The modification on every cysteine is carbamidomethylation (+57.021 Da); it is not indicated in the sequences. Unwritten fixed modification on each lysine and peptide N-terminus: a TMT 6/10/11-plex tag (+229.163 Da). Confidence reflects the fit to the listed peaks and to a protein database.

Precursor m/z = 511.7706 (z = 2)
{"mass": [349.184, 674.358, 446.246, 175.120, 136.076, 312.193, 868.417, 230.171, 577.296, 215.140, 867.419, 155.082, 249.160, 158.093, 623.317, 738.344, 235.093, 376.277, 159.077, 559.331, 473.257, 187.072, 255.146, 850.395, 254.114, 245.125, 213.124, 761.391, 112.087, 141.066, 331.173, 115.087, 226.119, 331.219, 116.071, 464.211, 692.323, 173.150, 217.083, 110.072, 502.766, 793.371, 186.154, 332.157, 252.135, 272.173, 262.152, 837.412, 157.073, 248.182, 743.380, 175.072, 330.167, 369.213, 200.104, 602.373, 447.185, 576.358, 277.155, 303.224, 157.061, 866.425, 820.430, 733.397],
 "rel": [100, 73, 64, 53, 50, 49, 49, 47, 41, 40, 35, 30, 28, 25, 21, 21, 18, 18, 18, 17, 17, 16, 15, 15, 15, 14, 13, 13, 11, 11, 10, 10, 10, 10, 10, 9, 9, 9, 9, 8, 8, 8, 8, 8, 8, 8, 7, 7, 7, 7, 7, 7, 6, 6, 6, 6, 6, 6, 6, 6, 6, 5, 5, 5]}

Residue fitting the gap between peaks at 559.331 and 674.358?
It works out to 115.027, which fits asparagine (N) with deamidation (residue mass 115.027).

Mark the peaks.
175.120,y1
262.152,y2
349.184,y3
464.211,y4
577.296,y5
446.246,b2
559.331,b3
674.358,b4
761.391,b5
158.093,y1-NH3
245.125,y2-NH3
331.173,y3-H2O
332.157,y3-NH3
447.185,y4-NH3
743.380,b5-H2O
733.397,a5
502.766,precursor-H2O++
112.087,imm R-NH3
230.171,cleaved tag

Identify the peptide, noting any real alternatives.
1. SQ(+0.98)LN(+0.98)SSR (99%)

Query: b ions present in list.
b2, b3, b4 and b5.

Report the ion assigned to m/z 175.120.
The peak at m/z 175.120 is y1: the last residue (R), charge 1+.

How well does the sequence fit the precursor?
m/z calculated: 511.7694. Resulting error: +2.3 ppm.